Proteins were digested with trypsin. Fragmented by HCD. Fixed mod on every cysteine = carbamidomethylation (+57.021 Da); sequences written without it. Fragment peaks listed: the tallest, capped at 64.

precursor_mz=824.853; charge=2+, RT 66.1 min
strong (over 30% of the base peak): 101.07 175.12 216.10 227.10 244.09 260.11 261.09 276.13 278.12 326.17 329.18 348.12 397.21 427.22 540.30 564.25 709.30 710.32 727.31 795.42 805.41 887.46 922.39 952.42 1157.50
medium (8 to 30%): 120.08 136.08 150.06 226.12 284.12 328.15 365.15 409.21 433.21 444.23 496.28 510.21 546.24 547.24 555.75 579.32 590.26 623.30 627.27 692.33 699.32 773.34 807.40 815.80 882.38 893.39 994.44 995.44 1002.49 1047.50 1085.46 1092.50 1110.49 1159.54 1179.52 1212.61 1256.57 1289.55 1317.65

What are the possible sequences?
TPSFMYPQGTSSSQM (99%)

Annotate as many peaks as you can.
101.07 imm. Q; 120.08 imm. F; 136.08 imm. Y; 150.06 y1; 260.11 y2-H2O; 261.09 y2-NH3; 278.12 y2; 348.12 y3-NH3; 365.15 y3; 433.21 b4; 546.24 b5-H2O; 564.25 b5; 699.32 a6; 709.30 b6-H2O; 727.31 b6; 922.39 y9; 952.42 b8; 1085.46 y10; 1110.49 b10; 1179.52 b11-H2O

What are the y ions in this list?
y1, y2, y3, y9 and y10.

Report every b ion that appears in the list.
b4, b5, b6, b8 and b10.

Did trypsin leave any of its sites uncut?
It has none.